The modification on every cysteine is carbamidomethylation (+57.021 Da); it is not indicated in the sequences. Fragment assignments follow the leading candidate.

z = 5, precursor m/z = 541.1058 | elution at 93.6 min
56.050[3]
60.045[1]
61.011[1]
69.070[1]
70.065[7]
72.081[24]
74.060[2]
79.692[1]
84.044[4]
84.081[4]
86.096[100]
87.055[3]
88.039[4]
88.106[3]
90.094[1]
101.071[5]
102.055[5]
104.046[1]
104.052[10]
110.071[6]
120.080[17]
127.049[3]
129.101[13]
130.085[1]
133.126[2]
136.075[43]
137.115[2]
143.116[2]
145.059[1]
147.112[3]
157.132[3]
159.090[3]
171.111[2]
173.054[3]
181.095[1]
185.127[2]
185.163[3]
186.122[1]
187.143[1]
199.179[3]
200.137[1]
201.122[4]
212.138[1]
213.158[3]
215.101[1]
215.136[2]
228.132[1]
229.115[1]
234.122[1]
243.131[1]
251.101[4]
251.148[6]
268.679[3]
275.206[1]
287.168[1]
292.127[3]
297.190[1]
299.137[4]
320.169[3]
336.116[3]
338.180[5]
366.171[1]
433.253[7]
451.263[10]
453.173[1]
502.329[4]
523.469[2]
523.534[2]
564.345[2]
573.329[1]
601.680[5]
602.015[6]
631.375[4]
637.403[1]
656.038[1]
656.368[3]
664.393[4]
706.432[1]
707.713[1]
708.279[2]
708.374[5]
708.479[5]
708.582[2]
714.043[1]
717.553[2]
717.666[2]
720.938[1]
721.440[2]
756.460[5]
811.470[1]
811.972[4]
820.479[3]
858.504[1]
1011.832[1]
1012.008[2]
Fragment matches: 60.05 (immonium S) | 72.08 (immonium V) | 74.06 (y1^2+) | 84.04 (immonium E-H2O) | 84.08 (immonium K-NH3) | 86.10 (immonium L/I) | 87.06 (immonium N) | 88.04 (immonium D) | 101.07 (immonium Q) | 102.06 (immonium E) | 110.07 (immonium H) | 129.10 (y1-H2O) | 130.09 (y1-NH3) | 136.08 (immonium Y) | 143.12 (int LG-CO) | 145.06 (int GD-CO) | 147.11 (y1) | 157.13 (int AI-CO) | 171.11 (int LG) | 173.05 (int GD) | 185.13 (int AI) | 185.16 (int VL-CO) | 200.14 (int NI-CO) | 201.12 (int SL) | 213.16 (int VL) | 215.14 (int LE-CO) | 228.13 (int NI) | 243.13 (int LE) | 251.15 (b2) | 275.21 (y2) | 292.13 (int YQ) | 320.17 (b3-H2O) | 336.12 (int GDY) | 338.18 (b3) | 433.25 (b4-H2O) | 451.26 (b4) | 502.33 (y4) | 564.35 (b5) | 601.68 (y15^3+) | 602.02 (y15^3+ isotope) | 631.38 (y5) | 656.04 (y16^3+) | 656.37 (y16^3+ isotope) | 664.39 (y11^2+) | 720.94 (y12^2+) | 721.44 (y12^2+ isotope) | 756.46 (y13^2+) | 811.47 (y14-H2O^2+) | 811.97 (y14-NH3^2+) | 820.48 (y14^2+) | 858.50 (y7)
Ranked matches:
- LHSLLGDYYQAIKVLENIELNKK 99%
Molecular formula: C124H201N31O36
Mass error: +2.8 ppm
Cleavages seen: 15 of 22
From protein: Eukaryotic translation initiation factor 3 subunit L (EIF3L, Q9Y262)
Organism: Homo sapiens
Residues the ladder does not order: L1-H2, G6-D7, K13-E16, N17-I18, L20-N21

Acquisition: The sample originates from Homo sapiens. Sample conditions: strain: U2OS; material: cells; method: SILAC labelling, Q Exactive. The digesting enzyme was trypsin. Fragmentation technique: HCD.